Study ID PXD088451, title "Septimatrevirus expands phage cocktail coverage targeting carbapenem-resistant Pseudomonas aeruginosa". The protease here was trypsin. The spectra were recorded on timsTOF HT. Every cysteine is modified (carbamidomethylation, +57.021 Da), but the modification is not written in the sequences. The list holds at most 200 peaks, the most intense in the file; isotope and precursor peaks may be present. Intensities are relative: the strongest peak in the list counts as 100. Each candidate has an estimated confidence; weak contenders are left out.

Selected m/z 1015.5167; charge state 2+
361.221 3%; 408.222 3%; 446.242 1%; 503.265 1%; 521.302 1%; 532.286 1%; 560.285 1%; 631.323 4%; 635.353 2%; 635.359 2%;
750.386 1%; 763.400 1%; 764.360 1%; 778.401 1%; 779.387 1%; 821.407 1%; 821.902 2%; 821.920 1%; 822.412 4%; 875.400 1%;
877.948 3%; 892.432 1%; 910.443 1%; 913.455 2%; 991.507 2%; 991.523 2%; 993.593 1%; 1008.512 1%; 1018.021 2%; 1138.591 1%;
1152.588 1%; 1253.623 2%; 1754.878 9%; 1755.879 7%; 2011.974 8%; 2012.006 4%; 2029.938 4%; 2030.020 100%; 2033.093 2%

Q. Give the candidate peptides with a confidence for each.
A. FGAIGGGAFNFIDQNIFGGK - 0.99

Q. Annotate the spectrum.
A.
y4: 408.22
b5: 446.24
b6: 503.27
y5: 521.30
a7: 532.29
b7: 560.29
b8: 631.32
y6: 635.35
b9: 778.40
y16++: 821.41
y16++ M+1: 821.90
b10-NH3: 875.40
y17++: 877.95
b10: 892.43
y18++: 913.46
y9: 991.52
y10: 1138.59
b12: 1152.59
y17: 1754.88
y17 M+1: 1755.88
p: 2030.02